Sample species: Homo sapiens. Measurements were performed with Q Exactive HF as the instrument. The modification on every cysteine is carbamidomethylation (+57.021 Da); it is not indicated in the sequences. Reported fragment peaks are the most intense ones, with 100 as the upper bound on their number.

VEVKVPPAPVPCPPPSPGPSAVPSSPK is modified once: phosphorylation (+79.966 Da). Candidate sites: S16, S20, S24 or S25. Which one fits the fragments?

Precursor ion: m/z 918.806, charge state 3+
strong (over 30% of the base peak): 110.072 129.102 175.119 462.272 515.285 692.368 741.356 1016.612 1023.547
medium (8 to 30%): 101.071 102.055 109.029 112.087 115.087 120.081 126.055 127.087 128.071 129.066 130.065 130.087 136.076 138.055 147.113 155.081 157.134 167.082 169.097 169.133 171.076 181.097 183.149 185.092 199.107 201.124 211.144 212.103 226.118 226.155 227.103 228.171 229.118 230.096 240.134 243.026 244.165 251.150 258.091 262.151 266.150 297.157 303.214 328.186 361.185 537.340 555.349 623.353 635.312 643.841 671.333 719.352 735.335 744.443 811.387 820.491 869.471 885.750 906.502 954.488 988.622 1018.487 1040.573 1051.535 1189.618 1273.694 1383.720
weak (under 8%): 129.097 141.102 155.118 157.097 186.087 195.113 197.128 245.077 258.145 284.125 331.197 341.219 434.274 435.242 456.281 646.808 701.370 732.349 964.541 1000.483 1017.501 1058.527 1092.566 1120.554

The modified residue is S16: VEVKVPPAPVPCPPPS[Phospho]PGPSAVPSSPK. The ion evidence from y9(2+) at 435.242, y9 at 869.471 and y11 at 1023.547 matches a modified S16 and not a modification on S20. y5 at 515.285, y9 at 869.471 and y11 at 1023.547 can be explained by S16 but not by S24. When tested against y5 at 515.285, y9 at 869.471 and y11 at 1023.547, the placement at S16 holds and the placement at S25 does not.

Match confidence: 0.99
Identified fragments:
- y1, 147.113
- y2, 244.165
- y3, 331.197
- y5, 515.285
- y5(2+), 258.145
- y9, 869.471
- y9(2+), 435.242
- y11, 1023.547
- y15(2+), 741.356
- b2, 229.118
- b3, 328.186
- b4, 456.281
- b5, 555.349
- b8, 820.491
- b10, 1016.612
- b12, 1273.694
- b22(2+), 1120.554
- y1-H2O, 129.102
- y1-NH3, 130.087
- y2-H2O, 226.155
- y3-H2O(2+), 157.097
- y12-H3PO4, 1092.566
- y13-H3PO4, 1189.618
- y14-H3PO4(2+), 643.841
- y15-H3PO4, 1383.720
- y15-H3PO4(2+), 692.368
- y15-H2O(2+), 732.349
- y20-H3PO4(2+), 954.488
- y22-H3PO4(2+), 1051.535
- b5-H2O, 537.340
- a2, 201.124
- a10, 988.622
- internal PPA, 266.150
- internal PPAPV, 462.272
- immonium E, 102.055